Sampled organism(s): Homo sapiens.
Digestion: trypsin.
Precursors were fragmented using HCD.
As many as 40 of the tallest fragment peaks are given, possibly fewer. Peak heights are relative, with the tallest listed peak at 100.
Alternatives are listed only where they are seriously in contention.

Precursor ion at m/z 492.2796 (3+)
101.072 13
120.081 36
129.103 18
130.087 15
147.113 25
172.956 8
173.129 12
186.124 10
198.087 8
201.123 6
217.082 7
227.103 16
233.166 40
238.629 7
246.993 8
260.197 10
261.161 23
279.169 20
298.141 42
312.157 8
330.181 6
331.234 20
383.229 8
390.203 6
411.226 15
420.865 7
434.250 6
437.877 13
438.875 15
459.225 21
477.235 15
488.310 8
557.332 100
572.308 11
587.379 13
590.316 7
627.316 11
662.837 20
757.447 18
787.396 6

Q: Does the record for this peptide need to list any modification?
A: Modifications to report: none.

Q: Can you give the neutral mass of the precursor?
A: 1473.817 Da, i.e. (m/z − 1.00728) × 3.

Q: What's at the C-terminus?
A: K, that is, lysine.

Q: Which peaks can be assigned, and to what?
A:
- 557.33: y5
- 298.14: internal-PEA
- 233.17: a2
- 120.08: imm F
- 147.11: y1
- 261.16: b2
- 459.23: b4-H2O
- 331.23: y3
- 279.17: y5++
- 757.45: y7
- 129.10: y1-H2O
- 227.10: internal-PE
- 477.24: b4
- 130.09: y1-NH3
- 411.23: internal-IPEA
- 101.07: imm Q
- 173.13: internal-SI-CO
- 572.31: b5-H2O
- 260.20: y2
- 217.08: internal-ES
- 590.32: b5
- 390.20: b3
- 787.40: b7-H2O
- 201.12: internal-SI
- 434.25: y8-H2O++

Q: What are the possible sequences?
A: FIESIQSIPEALK (0.99)

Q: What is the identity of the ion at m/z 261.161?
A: mz=261.161; ion=b2; description=the first 2 residues (FI), charge 1+

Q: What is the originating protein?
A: Required for meiotic nuclear division protein 1 homolog (RMND1, Q9NWS8), residues 325 to 337.

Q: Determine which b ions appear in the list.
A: b2, b3, b4 and b5.